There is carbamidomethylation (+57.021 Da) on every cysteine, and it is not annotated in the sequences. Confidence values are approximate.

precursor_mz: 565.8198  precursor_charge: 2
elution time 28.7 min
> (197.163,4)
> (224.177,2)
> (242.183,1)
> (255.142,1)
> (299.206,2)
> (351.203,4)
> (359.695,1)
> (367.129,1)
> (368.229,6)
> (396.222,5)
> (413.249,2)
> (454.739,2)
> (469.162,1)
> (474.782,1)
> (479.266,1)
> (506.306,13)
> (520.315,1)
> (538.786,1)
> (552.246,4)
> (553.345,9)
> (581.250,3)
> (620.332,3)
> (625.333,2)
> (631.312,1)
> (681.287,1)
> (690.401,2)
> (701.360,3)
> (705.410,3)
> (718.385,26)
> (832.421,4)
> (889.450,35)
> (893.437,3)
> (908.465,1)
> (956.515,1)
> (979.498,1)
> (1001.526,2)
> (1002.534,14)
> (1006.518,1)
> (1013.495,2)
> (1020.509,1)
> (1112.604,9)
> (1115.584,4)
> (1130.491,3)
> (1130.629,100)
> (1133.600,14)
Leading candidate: KLGNPDFLAR, probability 0.99
Modified residues: none
Molecular formula: C51H83N15O14
Matched intensity: 70%
Source protein: Valine--tRNA ligase (valS, Q9A8N3)
Protein positions: 863-872
Species: Caulobacter vibrioides
Neutral mass: 1129.625 Da
Assignments: {"224.18": "b2-H2O", "242.18": "b2", "299.21": "b3", "359.70": "y6^2", "396.22": "b4-NH3", "413.25": "b4", "506.31": "y4", "625.33": "b6", "701.36": "y6-NH3", "718.39": "y6", "832.42": "y7", "889.45": "y8", "956.52": "b9", "1002.53": "y9", "1130.63": "prec"}

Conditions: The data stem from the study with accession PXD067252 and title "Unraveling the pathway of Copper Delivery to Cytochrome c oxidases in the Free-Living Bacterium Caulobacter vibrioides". Species of origin: Caulobacter vibrioides NA1000. Experimental condition: strain: NA1000; material: whole cells. Protease: trypsin. Instrument: timsTOF Pro.